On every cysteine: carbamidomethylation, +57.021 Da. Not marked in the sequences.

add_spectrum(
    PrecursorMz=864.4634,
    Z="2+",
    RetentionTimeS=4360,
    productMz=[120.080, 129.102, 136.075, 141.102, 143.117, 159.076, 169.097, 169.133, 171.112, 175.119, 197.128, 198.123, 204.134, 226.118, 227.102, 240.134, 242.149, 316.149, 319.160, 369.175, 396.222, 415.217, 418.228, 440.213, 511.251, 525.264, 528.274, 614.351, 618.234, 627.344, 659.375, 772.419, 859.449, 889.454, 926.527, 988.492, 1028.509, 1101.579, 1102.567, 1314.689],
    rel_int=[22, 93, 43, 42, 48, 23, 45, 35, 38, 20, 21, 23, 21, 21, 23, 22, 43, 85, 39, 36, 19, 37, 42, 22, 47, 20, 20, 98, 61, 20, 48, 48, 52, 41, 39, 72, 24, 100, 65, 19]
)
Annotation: 204.134 y2; 319.160 y3; 418.228 y4; 614.351 y6; 772.419 y8; 859.449 y9; 988.492 y10; 1101.579 y11; 1314.689 y13; 171.112 b2; 242.149 b3; 528.274 b6; 627.344 b7; 129.102 y1-H2O; 396.222 b5-H2O; 511.251 b6-NH3; 143.117 a2; 141.102 int(AP-CO); 159.076 int(SA); 169.097 int(AP); 169.133 int(PV-CO); 197.128 int(PV)
Match: AVATANVLESSAPVVDGK
Confidence: almost certain
Mods: none; Molecular formula: C74H126N20O27; Theoretical neutral mass: 1726.9101 Da; Error: +1.2 ppm; Share of listed intensity explained: 60%; Peptide ends: one end was not made by the enzyme

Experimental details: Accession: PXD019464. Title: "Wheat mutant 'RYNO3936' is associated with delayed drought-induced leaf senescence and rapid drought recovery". The biological material was derived from Triticum aestivum. Wheat mutant RYNO3936 and its wild-type parent Tugela DN were subjected to water deficit stress and re-watering. Leaf proteomes were compared over time (day 0, 7, 14, 21) by iTRAQ LC-MS. Leaf TCA/acetone protein extraction, reduction, MMTS alkylation, trypsin digestion, C18 stage-tip cleanup, iTRAQ labelling, LC-MS/MS on Orbitrap Fusion. Sample details: material: leaf. The protease used was trypsin. Instrument used: Orbitrap Fusion.